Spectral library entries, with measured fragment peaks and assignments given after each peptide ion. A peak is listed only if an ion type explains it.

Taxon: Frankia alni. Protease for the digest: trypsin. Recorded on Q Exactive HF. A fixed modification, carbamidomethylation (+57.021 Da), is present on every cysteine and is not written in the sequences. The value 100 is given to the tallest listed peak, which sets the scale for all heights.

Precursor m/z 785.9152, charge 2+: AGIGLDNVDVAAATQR
143.12	8	int GI-CO
171.11	12	int GI
175.12	14	y1
228.14	7	int GIG
230.08	5	int DN
242.15	5	b3
271.18	9	a4
286.14	6	int GLD
299.17	24	b4
303.18	6	y2
343.16	2	int LDN
384.26	18	a5
399.22	4	int IGLD
400.18	4	int GLDN
404.23	14	y3
412.25	2	b5
457.25	4	y4-H2O
475.26	20	y4
509.27	6	b6-H2O
527.28	6	b6
546.30	25	y5
617.34	50	y6
624.30	10	b7-NH3
716.41	32	y7
723.36	7	b8-NH3
740.39	5	b8
813.42	2	y8-H2O
831.43	100	y8
855.43	2	b9
930.50	29	y9
1027.52	5	y10-NH3
1044.54	37	y10
1159.57	61	y11
1272.65	9	y12
1329.67	21	y13
Confidence: confident

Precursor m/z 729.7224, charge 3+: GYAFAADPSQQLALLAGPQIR
157.13	23	int LA-CO
175.12	23	y1
185.13	19	int LA
191.12	3	int AF-CO
193.10	16	a2
199.18	11	int LL-CO
214.15	4	int QL-CO
219.11	4	int AF
221.09	26	b2
226.12	10	int PQ
227.18	7	int LL
242.15	9	int QL
288.20	4	y2
292.13	26	b3
295.14	4	int PSQ-H2O
313.15	7	int PSQ
441.21	13	int PSQQ
482.24	9	a5
510.23	4	b5
513.32	28	y4
570.34	100	y5
581.27	12	b6
641.37	78	y6
696.30	5	b7
754.46	43	y7
867.54	39	y8
938.59	31	y9
1051.66	9	y10
1136.50	13	b11
1320.63	9	b13
Confidence: confident

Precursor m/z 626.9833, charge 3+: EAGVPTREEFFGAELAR
173.09	5	a2
175.12	8	y1
183.08	8	b2-H2O
197.13	2	int VP
201.09	4	b2
240.10	1	b3-H2O
246.16	1	y2
258.11	8	b3
329.18	4	a4
339.17	2	b4-H2O
357.18	3	b4
359.24	4	y3
382.21	1	y7++
488.28	4	y4
559.32	3	y5
613.30	4	int PTREE
616.34	14	y6
713.36	3	y12++
752.88	4	y13-H2O++
753.37	4	y13-NH3++
760.36	3	int PTREEF
761.89	100	y13++
763.41	7	y7
839.93	17	y15++
875.46	2	y16++
910.48	3	y8
951.45	5	b9-H2O
1039.51	1	y9
1098.51	4	b10-H2O
1116.53	1	b10
Confidence: confident

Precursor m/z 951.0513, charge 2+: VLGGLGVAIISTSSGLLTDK
147.11	5	y1
171.11	4	int LG
185.16	17	a2
213.16	12	b2
228.13	21	int LGG
270.18	6	b3
285.16	12	int GGLG
299.21	11	a4
327.20	26	b4
341.22	18	int LGGL
363.19	17	y3
412.29	20	a5
440.29	8	b5
458.26	4	y4-H2O
469.32	20	a6
476.27	17	y4
479.30	6	b6-H2O
497.31	25	b6
578.37	9	b7-H2O
589.36	6	y5
596.38	12	b7
639.42	8	a8
646.37	15	y6
649.41	11	b8-H2O
667.41	19	b8
733.41	14	y7
752.50	4	a9
762.49	6	b9-H2O
780.50	10	b9
820.44	19	y8
921.49	23	y9
942.05	5	prec-H2O++
942.53	4	prec-NH3++
1008.52	74	y10
1103.59	5	y11-H2O
1121.61	85	y11
1234.69	53	y12
1287.70	6	y13-H2O
1305.73	100	y13
1404.79	15	y14
1461.82	48	y15
1574.89	4	y16
1688.94	9	y18
Confidence: confident

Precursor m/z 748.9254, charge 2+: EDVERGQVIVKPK
129.10	52	y1-H2O
226.16	20	y2-H2O
228.17	4	int VK
244.17	100	y2
372.26	15	y3
626.89	19	y11++
675.87	6	b12++
739.92	11	prec-H2O++
740.42	14	prec-H2O++ iso1
913.44	15	b8
1026.52	24	b9
1125.58	41	b10
1235.68	4	b11-H2O
1253.68	70	b11
Confidence: confident